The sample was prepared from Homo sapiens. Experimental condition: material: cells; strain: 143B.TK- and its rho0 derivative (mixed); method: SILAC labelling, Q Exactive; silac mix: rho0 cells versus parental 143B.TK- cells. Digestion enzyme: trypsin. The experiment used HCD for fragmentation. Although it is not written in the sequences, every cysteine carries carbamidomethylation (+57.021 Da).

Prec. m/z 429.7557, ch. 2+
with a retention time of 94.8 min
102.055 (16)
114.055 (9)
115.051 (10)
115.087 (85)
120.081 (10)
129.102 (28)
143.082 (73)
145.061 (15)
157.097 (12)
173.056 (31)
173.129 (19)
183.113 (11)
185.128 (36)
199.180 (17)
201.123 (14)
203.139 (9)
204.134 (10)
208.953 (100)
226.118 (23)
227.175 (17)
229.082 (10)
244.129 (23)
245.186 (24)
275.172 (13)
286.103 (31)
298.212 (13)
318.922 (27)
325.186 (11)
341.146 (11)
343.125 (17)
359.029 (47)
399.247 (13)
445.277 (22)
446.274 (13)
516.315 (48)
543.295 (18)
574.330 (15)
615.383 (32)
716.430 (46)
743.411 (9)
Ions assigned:
* 204.134 = y(2) +GK
* 275.172 = y(3) +A
* 445.277 = y(5) +GL
* 516.315 = y(6) +A
* 615.383 = y(7) +V
* 716.430 = y(8) +T
* 143.082 = b(1) +[+43.0058]-V
* 244.129 = b(2) +T
* 129.102 = y(1)-H2O
* 226.118 = b(2)-H2O
* 325.186 = b(3)-H2O
* 115.087 = a(1)
Rank 1: [+43.0058]-VTVAGLAGK
Estimated probability: 0.99
Elemental formula: C37H67N11O12
Theoretical neutral mass: 857.4971 Da
Taxon: Homo sapiens
Observed mass: 857.497 Da